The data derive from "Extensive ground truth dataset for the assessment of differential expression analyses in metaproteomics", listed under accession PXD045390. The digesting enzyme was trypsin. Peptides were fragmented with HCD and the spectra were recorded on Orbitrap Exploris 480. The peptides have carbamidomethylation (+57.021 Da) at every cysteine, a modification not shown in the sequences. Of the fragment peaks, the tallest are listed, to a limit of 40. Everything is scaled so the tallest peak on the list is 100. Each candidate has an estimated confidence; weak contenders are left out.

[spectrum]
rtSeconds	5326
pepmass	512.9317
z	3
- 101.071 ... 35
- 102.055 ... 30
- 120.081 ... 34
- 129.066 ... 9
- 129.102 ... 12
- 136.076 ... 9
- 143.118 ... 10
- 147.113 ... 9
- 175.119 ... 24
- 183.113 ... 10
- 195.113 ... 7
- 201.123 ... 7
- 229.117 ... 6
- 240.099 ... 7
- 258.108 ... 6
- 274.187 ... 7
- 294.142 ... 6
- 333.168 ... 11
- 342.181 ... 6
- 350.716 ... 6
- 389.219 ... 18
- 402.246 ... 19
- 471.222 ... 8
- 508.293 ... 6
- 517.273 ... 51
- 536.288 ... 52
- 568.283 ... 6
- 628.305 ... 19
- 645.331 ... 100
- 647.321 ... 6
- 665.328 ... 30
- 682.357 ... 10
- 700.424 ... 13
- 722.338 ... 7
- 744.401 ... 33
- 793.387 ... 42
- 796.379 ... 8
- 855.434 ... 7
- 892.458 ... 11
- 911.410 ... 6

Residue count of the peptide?
Length: 13 residues.

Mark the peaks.
imm. Q = 101.07; imm. E = 102.06; imm. F = 120.08; y1 = 175.12; b2 = 195.11; int EQ-18 = 240.10; int EQ = 258.11; y2 = 274.19; int PPF = 342.18; b4 = 389.22; y3 = 402.25; int PPFE = 471.22; a5 = 508.29; y4 = 517.27; b5 = 536.29; y5-17 = 628.31; y5 = 645.33; b6-18 = 647.32; b6 = 665.33; y6 = 744.40; b7 = 793.39; y7-17 = 855.43; b8 = 892.46

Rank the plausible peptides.
PPPPFEQVQDQVR - 0.99

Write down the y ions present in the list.
y1, y2, y3, y4, y5 and y6.

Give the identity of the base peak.
The peak at m/z 645.331 comes from y5, that is, the last 5 residues (QDQVR), charge 1+.